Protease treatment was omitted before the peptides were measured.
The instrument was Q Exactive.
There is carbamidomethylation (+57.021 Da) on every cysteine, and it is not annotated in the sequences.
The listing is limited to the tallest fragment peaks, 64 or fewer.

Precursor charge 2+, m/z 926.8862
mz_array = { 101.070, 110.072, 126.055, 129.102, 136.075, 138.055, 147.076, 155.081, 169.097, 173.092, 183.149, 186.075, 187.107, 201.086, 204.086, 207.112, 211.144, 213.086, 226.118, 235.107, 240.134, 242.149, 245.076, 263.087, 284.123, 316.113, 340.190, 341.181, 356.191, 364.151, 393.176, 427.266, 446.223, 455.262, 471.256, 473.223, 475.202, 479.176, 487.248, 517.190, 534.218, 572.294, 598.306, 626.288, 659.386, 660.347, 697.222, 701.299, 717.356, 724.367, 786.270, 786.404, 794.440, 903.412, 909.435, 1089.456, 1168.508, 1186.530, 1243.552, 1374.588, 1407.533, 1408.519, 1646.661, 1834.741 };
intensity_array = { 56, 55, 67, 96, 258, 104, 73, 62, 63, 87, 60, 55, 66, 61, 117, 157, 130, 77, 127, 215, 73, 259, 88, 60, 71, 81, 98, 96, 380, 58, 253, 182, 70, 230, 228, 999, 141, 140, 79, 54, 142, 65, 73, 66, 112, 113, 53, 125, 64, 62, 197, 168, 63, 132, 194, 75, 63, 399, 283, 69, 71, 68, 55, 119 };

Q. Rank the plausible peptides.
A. YAEDMGPGEGERDPAATS, probability 99%

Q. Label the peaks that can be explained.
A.
immonium Y: 136.075
a2: 207.112
b2: 235.107
int(PAA): 240.134
int(PGE): 284.123
int(AED): 316.113
int(PAAT): 341.181
b3: 364.151
y5: 446.223
b4: 479.176
int(PGEGER): 626.288
y7: 717.356
y9: 903.412
y12-H2O: 1168.508
y12: 1186.530
y13: 1243.552
y14: 1374.588
b13: 1407.533
b16: 1646.661